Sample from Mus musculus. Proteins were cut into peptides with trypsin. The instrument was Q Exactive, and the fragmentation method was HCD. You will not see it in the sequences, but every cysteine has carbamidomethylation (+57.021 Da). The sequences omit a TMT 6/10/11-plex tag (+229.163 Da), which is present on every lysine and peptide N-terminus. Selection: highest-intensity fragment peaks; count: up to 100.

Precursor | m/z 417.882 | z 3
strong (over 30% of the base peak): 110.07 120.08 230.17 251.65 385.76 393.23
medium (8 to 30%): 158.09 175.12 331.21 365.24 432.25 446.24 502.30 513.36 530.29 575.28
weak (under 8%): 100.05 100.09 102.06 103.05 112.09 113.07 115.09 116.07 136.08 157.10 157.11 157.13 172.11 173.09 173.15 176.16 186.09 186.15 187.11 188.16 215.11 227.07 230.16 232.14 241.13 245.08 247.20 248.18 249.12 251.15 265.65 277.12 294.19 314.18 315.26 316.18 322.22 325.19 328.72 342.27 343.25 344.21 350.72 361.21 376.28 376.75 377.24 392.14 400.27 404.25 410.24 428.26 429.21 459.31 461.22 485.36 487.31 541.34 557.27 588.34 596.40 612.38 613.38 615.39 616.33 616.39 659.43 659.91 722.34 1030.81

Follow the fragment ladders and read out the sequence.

Precursor m/z 417.882, charge 3+, neutral mass 1250.624 Da.

The y-ion series, read from the C-terminus, with a start of 19.018 (water plus a proton):
y1 175.12: +156.10 = R
y2 232.14: +57.02 = G
y3 331.21: +99.07 = V
y4 446.24: +115.03 = D
y5 575.28: +129.04 = E
y6 722.34: +147.06 = F
End of the y ladder to MH+: 529.29 = a gap, perhaps H + Y, or N + W, after taking off the terminal +229.16

b ions: N-terminus first, starting mass one proton (1.007):
b1 393.23: +392.22 = Y with the terminal +229.16
b2 530.29: +137.06 = H

YHFEDVGR matches; calculated mass 1250.625 Da.

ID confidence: 0.99
Fragment assignments: 102.06 = imm. E | 110.07 = imm. H | 112.09 = imm. R-NH3 | 120.08 = imm. F | 136.08 = imm. Y | 157.10 = VG internal | 157.11 = y_1-H2O | 158.09 = y_1-NH3 | 175.12 = y_1 | 215.11 = y_2-NH3 | 227.07 = ED-H2O internal | 230.17 = whole tag | 232.14 = y_2 | 245.08 = ED internal | 249.12 = FE-CO internal | 265.65 = b_2++ | 277.12 = FE internal | 314.18 = y_3-NH3 | 331.21 = y_3 | 365.24 = a_1 | 392.14 = FED internal | 393.23 = b_1 | 429.21 = y_4-NH3 | 446.24 = y_4 | 461.22 = b_5++ | 502.30 = a_2 | 530.29 = b_2 | 557.27 = y_5-H2O | 575.28 = y_5 | 722.34 = y_6